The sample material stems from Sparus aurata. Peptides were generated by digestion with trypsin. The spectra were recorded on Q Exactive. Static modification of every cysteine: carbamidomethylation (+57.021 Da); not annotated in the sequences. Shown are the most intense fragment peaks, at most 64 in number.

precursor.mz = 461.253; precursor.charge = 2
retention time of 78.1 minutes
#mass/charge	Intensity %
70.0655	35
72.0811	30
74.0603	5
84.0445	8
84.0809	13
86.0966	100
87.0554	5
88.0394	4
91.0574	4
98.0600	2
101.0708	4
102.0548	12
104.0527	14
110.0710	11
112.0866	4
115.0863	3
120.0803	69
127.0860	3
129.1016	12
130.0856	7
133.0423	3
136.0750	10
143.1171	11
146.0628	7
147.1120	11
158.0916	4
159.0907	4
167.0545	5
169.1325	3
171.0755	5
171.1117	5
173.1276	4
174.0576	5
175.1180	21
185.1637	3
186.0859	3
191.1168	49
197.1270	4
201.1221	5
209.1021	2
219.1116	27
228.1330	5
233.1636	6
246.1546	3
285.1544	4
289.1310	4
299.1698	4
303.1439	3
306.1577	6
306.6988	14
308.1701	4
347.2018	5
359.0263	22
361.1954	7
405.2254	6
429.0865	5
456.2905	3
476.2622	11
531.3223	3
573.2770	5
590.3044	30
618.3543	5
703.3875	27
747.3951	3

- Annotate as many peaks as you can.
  [(72.0811, "imm(V)"), (86.0966, "imm(L/I)"), (87.0554, "imm(N)"), (104.0527, "imm(M)"), (112.0866, "imm(R-NH3)"), (120.0803, "imm(F)"), (143.1171, "internal AV-CO"), (158.0916, "y1-NH3"), (171.1117, "internal AV"), (175.1180, "y1"), (186.0859, "internal NA"), (191.1168, "a2"), (219.1116, "b2"), (228.1330, "internal LN"), (285.1544, "internal NAV"), (289.1310, "y2-NH3"), (299.1698, "internal LNA"), (306.1577, "y2"), (405.2254, "y3"), (476.2622, "y4"), (573.2770, "y5-NH3"), (590.3044, "y5"), (703.3875, "y6")]

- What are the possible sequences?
  AFLNAVMR (confident)

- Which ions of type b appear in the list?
  b2.

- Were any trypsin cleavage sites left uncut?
  No missed sites.

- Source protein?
  Chromodomain helicase DNA binding protein 4 (CHD4, A0A671Y5R2), residues 1444 to 1451; number of other genes with the same peptide: 2.